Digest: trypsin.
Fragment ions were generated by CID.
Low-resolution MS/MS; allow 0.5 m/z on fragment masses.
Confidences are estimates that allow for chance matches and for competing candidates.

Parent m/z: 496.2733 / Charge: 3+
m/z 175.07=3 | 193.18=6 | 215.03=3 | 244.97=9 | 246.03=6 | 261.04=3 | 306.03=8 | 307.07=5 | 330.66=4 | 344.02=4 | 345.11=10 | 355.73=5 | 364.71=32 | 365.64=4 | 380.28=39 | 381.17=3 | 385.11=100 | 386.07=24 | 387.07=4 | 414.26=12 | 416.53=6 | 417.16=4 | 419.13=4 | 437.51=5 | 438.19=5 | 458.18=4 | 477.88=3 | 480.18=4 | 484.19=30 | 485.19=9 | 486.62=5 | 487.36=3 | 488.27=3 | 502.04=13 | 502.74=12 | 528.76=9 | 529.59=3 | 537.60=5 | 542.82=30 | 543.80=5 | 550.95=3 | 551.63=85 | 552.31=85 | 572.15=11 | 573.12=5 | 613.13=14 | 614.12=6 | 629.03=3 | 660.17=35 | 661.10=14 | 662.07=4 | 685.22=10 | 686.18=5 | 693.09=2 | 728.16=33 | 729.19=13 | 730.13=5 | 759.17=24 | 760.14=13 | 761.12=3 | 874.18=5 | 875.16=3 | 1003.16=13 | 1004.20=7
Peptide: HIVFYVDEVPIR (very strong)
Modified residues: none
Formula: C71H107N17O18
Intensity explained: 66%
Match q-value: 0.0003
Measured neutral mass: 1485.798 Da
Stretches of unproven order: H1-Y5, P10-R12
Ion assignments:
m/z 175.07=3 ? | 193.18=6 ? | 215.03=3 ? | 244.97=9 ? | 246.03=6 ? | 261.04=3 ? | 306.03=8 ? | 307.07=5 ? | 330.66=4 ? | 344.02=4 ? | 345.11=10 ? | 355.73=5 ? | 364.71=32 y6^2+ | 365.64=4 ? | 380.28=39 b6^2+ | 381.17=3 ? | 385.11=100 y3 | 386.07=24 y3 M+1 | 387.07=4 ? | 414.26=12 y7^2+ | 416.53=6 ? | 417.16=4 ? | 419.13=4 ? | 437.51=5 b7^2+ | 438.19=5 ? | 458.18=4 ? | 477.88=3 ? | 480.18=4 ? | 484.19=30 y4 | 485.19=9 y4 M+1 | 486.62=5 ? | 487.36=3 ? | 488.27=3 ? | 502.04=13 b8^2+ | 502.74=12 ? | 528.76=9 ? | 529.59=3 ? | 537.60=5 ? | 542.82=30 b9-H2O^2+ | 543.80=5 ? | 550.95=3 ? | 551.63=85 b9^2+ | 552.31=85 ? | 572.15=11 ? | 573.12=5 ? | 613.13=14 y5 | 614.12=6 y5 M+1 | 629.03=3 ? | 660.17=35 b5 | 661.10=14 b5 M+1 | 662.07=4 ? | 685.22=10 ? | 686.18=5 ? | 693.09=2 ? | 728.16=33 y6 | 729.19=13 y6 M+1 | 730.13=5 ? | 759.17=24 b6 | 760.14=13 b6 M+1 | 761.12=3 ? | 874.18=5 b7 | 875.16=3 b7 M+1 | 1003.16=13 b8 | 1004.20=7 b8 M+1